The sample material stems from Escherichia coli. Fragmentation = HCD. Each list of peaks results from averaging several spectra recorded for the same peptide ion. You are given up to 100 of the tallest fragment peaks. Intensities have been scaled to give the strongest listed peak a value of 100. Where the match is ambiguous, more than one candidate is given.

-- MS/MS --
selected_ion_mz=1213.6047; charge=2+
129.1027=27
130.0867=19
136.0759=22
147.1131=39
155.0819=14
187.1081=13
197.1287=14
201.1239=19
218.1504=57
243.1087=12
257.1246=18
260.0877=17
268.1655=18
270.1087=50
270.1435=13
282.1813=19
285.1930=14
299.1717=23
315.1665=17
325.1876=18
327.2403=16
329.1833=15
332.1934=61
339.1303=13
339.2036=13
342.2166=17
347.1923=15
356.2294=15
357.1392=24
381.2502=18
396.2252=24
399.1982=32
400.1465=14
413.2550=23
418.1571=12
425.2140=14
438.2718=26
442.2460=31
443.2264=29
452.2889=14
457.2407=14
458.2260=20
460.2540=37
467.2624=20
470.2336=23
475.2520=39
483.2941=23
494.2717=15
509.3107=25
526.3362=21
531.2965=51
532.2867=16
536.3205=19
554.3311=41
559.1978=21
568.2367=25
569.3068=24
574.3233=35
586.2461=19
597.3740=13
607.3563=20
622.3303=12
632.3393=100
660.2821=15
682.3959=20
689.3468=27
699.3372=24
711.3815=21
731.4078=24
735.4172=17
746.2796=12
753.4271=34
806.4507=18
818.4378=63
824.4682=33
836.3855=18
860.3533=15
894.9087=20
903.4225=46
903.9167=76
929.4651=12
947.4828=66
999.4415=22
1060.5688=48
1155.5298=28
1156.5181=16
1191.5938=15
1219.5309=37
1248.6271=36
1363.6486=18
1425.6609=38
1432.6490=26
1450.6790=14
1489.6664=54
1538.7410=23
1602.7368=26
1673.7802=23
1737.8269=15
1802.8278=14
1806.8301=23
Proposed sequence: GALIGAAAGAALGGGVGYYM(ox)DVQEAK
Posterior probability: 0.99
Lower-ranked matches: n/a
Chemical formula: C106H168N28O35S
Calculated mass: 2425.1948 Da
Bonds covered: 16 of 25
Protein match: Probable lipoprotein YiaD (yiaD, P37665)
Position in protein: 62-87
Organism: Escherichia coli
Residues the ladder does not order: G1-A6, A8-G9, G14-V16, G17-Y18
Labelled peaks: y1-H2O at 129.1027; y1-NH3 at 130.0867; immonium Y at 136.0759; y1 at 147.1131; y2-NH3 at 201.1239; y2 at 218.1504; internal ALGG at 299.1717; y3-H2O at 329.1833; y3 at 347.1923; y4-H2O at 457.2407; y4-NH3 at 458.2260; y4 at 475.2520; b6 at 483.2941; a7 at 526.3362; b7-H2O at 536.3205; b7 at 554.3311; y5 at 574.3233; b8-H2O at 607.3563; b9 at 682.3959; y6 at 689.3468; b10-H2O at 735.4172; b10 at 753.4271; b11-H2O at 806.4507; b11 at 824.4682; y7 at 836.3855; y8 at 999.4415; y10-CH4SO at 1155.5298; y10-CH4SO 13C at 1156.5181; y10 at 1219.5309; y14-CH4SO at 1425.6609; y13 at 1432.6490; y14 at 1489.6664; y15-CH4SO at 1538.7410; y15 at 1602.7368; y16 at 1673.7802; y18-CH4SO at 1737.8269